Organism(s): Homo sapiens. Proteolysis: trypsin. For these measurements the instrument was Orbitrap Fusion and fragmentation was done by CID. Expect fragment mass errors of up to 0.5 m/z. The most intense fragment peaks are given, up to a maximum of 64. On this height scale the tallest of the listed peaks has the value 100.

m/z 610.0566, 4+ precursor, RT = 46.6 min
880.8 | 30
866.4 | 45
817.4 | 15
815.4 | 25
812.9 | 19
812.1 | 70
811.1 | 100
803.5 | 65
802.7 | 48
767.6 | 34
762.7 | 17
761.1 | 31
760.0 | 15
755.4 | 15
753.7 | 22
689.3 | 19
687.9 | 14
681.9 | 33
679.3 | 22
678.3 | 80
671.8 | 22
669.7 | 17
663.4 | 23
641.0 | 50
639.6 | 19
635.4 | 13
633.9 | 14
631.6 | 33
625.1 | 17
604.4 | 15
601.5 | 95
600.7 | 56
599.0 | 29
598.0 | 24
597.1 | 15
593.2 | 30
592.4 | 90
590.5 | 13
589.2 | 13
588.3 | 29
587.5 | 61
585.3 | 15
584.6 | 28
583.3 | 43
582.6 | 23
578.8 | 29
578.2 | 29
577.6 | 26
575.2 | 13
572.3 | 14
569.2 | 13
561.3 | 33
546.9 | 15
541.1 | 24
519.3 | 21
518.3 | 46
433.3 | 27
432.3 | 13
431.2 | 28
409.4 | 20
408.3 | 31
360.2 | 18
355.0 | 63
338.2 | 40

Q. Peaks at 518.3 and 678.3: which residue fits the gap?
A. The peaks are 160.0 apart, matching cysteine (C) with carbamidomethylation with residue mass 160.0.

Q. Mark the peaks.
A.
m/z 811.1: y16++
m/z 678.3: y7
m/z 587.5: b13+++
m/z 641.0: b14+++
m/z 518.3: y6
m/z 767.6: y15++
m/z 681.9: y13++
m/z 561.3: b2
m/z 880.8: b13++
m/z 431.2: y5
m/z 433.3: b1
m/z 815.4: y8
m/z 679.3: y7 isotope
m/z 519.3: y6 isotope
m/z 689.3: b3
m/z 360.2: y4
m/z 762.7: b11++
m/z 817.4: b4

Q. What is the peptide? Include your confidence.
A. (tmtpro)-QQQQSGNHPITVHC(cam)SAGAGR [99%]